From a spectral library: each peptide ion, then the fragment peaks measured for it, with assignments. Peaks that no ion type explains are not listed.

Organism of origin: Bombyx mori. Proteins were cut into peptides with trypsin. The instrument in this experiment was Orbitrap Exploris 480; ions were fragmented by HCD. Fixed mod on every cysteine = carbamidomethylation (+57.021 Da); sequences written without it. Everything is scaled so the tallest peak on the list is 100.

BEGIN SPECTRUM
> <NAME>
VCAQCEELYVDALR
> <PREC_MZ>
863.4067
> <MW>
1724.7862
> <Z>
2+
mz rel_int Ion
175.120 50 y1
200.104 14 internal-AQ
204.082 17 internal-CA-CO
232.077 17 internal-CA
232.113 26 a2
260.108 90 b2
288.205 9 y2
331.146 33 b3
359.242 57 y3
360.137 32 internal-CAQ
459.204 12 b4
474.270 35 y4
573.340 34 y5
689.331 10 y11-H2O^2
736.404 59 y6
849.490 42 y7
978.533 51 y8
1107.577 52 y9
1267.608 100 y10
1378.640 22 y11-NH3
1395.667 34 y11
1466.706 68 y12
END SPECTRUM
Estimated confidence: secure

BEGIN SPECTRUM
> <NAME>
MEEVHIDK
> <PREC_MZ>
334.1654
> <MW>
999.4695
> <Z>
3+
mz rel_int Ion
110.072 82 Imm-H
129.103 100 y1-H2O
130.087 53 y1-NH3
147.114 62 y1
233.097 9 a2
256.646 11 y4^2
262.141 31 y2
348.167 13 internal-EVH-H2O
361.699 7 y6-H2O^2
366.180 19 internal-EVH
375.229 23 y3
426.219 7 y7-H2O^2
512.288 16 y4
611.355 7 y5
END SPECTRUM
Estimated confidence: secure

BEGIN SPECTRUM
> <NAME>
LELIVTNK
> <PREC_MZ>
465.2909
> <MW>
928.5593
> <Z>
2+
mz rel_int Ion
102.056 17 Imm-E
129.103 50 y1-H2O
147.114 24 y1
215.141 100 a2
243.136 86 b2
244.134 13 y2-NH3
261.158 32 y2
356.221 17 b3
362.206 55 y3
461.275 48 y4
574.360 27 y5
687.446 44 y6
816.489 16 y7
END SPECTRUM
Estimated confidence: secure

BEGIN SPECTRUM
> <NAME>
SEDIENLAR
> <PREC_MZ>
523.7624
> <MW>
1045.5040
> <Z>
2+
mz rel_int Ion
158.094 7 y1-NH3
175.120 37 y1
189.088 100 a2
217.083 58 b2
246.158 11 y2
332.111 54 b3
359.244 8 y3
473.286 34 y4
584.322 8 y5-H2O
585.305 8 y5-NH3
602.330 80 y5
715.414 37 y6
830.442 96 y7
END SPECTRUM
Estimated confidence: secure

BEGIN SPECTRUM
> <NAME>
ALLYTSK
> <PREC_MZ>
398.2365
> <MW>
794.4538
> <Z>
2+
mz rel_int Ion
84.081 16 Imm-K-NH3
86.097 100 Imm-L/I
129.103 18 y1-H2O
130.087 8 y1-NH3
136.077 48 Imm-Y
147.114 13 y1
157.135 50 a2
185.129 14 b2
234.146 17 y2
335.194 18 y3
498.259 17 y4
611.344 20 y5
END SPECTRUM
Estimated confidence: secure